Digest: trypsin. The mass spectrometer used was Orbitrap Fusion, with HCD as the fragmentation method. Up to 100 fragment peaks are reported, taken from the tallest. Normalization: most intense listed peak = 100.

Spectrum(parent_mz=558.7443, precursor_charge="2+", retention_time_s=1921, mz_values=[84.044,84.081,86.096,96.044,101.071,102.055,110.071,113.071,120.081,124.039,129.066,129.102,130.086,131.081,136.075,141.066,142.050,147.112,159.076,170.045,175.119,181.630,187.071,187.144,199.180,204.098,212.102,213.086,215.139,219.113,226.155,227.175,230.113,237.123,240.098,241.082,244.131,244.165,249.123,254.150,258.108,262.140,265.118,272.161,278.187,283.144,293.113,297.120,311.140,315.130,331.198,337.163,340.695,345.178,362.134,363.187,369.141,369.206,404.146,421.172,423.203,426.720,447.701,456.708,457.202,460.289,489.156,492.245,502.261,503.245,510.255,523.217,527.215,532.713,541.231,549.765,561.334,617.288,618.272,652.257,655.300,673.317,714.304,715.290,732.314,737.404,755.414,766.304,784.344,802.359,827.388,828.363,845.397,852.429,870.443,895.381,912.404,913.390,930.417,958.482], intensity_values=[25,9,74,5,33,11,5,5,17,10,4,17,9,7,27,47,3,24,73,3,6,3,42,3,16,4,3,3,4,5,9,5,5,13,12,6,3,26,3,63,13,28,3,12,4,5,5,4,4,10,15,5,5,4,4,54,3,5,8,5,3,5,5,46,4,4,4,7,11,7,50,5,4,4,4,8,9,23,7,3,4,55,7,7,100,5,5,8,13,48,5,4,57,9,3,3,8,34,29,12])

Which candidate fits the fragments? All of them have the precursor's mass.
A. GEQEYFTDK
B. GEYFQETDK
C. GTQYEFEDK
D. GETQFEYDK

Answer: A
Ion matches (b and y): 10 for A, 5 for B, 3 for C and 4 for D.

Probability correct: 99%
Annotation:
* 84.044 = imm E-H2O
* 84.081 = imm K-NH3
* 101.071 = imm Q
* 102.055 = imm E
* 120.081 = imm F
* 129.102 = y(1)-H2O
* 130.086 = y(1)-NH3
* 136.075 = imm Y
* 147.112 = y(1)
* 159.076 = a(2)
* 187.071 = b(2)
* 230.113 = internal EQ-CO
* 240.098 = internal EQ-H2O
* 244.131 = y(2)-H2O
* 249.123 = internal FT
* 258.108 = internal EQ
* 262.140 = y(2)
* 265.118 = internal EY-CO
* 283.144 = internal YF-CO
* 293.113 = internal EY
* 297.120 = b(3)-H2O
* 311.140 = internal YF
* 315.130 = b(3)
* 337.163 = y(5)++
* 345.178 = y(3)-H2O
* 363.187 = y(3)
* 421.172 = internal QEY
* 456.708 = y(7)-H2O++
* 457.202 = y(7)-NH3++
* 492.245 = y(4)-H2O
* 510.255 = y(4)
* 527.215 = internal YFTD
* 541.231 = internal EYFT
* 673.317 = y(5)
* 784.344 = y(6)-H2O
* 802.359 = y(6)
* 912.404 = y(7)-H2O
* 913.390 = y(7)-NH3
* 930.417 = y(7)